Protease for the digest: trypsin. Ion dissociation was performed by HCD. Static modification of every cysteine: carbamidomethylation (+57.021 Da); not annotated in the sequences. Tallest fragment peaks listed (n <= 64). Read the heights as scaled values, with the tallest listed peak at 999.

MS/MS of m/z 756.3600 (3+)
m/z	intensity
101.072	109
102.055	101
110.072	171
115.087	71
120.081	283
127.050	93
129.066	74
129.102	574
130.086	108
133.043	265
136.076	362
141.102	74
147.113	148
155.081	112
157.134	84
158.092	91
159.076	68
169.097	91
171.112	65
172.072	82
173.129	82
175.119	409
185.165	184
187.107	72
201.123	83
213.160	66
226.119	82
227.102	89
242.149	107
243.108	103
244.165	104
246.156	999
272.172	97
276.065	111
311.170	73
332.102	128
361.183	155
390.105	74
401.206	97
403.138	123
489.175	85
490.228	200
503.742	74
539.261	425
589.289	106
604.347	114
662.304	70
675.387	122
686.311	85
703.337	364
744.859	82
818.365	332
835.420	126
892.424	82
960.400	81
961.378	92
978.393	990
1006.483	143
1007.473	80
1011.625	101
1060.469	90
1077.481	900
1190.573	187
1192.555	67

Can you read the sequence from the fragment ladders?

From precursor m/z 756.3600 and charge 3+, the neutral mass comes to 2266.058 Da.

Here is the y series, read from the C-terminus and starting from water plus a proton (19.018):
y1 175.119: +156.101 = R
y2 246.156: +71.037 = A
y3 361.183: +115.027 = D
y4 490.228: +129.045 = E
y5 589.289: +99.061 = V
y6 703.337: +114.048 = N
y7 818.365: +115.028 = D
y8 978.393: +160.028 = C(+57.02)
Last y -> MH+ (whole peptide): 1288.67 = a stretch of undetermined residues

b ions: N-terminus first, starting mass one proton (1.007):
b(n) 604.347: +603.340 = a stretch of undetermined residues
b(n) 675.387: +71.040 = A
b(n) 835.420: +160.033 = C(+57.02)
b(n) 892.424: +57.004 = G
b(n) 1006.483: +114.059 = N

The complement of y 978.393 lies 283.20 from b 1006.483: a stretch of undetermined residues

These steps get as far as (603.340 Da)ACGN(283.20 Da)CDNVEDAR, leaving the gaps open.

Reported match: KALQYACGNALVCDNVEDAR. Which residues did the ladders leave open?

Gap 603.340 -> KALQY (603.338)
Gap 283.20 -> ALV (283.190)
The whole peptide comes to 2266.047 Da, against 2266.058 measured.

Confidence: 99%
Labelled peaks: y2 = 246.16; y8 = 978.39; b10++ = 539.26; y1 = 175.12; y6 = 703.34; immonium Y = 136.08; y7 = 818.37; immonium C(cam) = 133.04; y4 = 490.23; int LV-CO = 185.17; y3 = 361.18; b9 = 1006.48; int CGN = 332.10; b7 = 835.42; int ACGN = 403.14; b6 = 675.39; b5 = 604.35; int CD = 276.07; immonium Q = 101.07; int LQ = 242.15; y5 = 589.29; int GNA = 243.11; immonium E = 102.06; y8-NH3 = 961.38; y1-NH3 = 158.09; int VCDN = 489.18; y6-NH3 = 686.31; b8 = 892.42; int GN = 172.07; int CDN = 390.11; b9++ = 503.74; int LV = 213.16